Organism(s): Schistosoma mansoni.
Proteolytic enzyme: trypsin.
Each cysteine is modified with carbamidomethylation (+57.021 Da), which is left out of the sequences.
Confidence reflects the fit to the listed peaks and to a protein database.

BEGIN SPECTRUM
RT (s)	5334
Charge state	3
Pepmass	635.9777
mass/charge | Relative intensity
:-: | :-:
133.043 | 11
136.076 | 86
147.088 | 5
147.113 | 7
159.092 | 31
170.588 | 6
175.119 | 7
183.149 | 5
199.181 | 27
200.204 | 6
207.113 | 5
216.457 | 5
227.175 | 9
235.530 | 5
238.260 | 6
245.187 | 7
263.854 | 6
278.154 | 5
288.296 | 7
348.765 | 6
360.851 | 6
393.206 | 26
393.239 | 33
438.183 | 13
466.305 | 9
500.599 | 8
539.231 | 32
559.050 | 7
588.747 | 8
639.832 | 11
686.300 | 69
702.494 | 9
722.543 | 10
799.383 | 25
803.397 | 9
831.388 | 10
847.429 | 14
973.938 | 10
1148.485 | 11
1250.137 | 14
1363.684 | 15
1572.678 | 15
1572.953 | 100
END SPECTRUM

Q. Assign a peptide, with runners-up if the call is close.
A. LLIDCLSEYLFTCMK
Assignment confidence: 0.99

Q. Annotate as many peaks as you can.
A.
* 147.113 = y1
* 278.154 = y2
* 438.183 = y3
* 539.231 = y4
* 686.300 = y5
* 799.383 = y6
* 227.175 = b2
* 199.181 = a2
* 133.043 = Imm-C(cam)
* 136.076 = Imm-Y

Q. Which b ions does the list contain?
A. b2.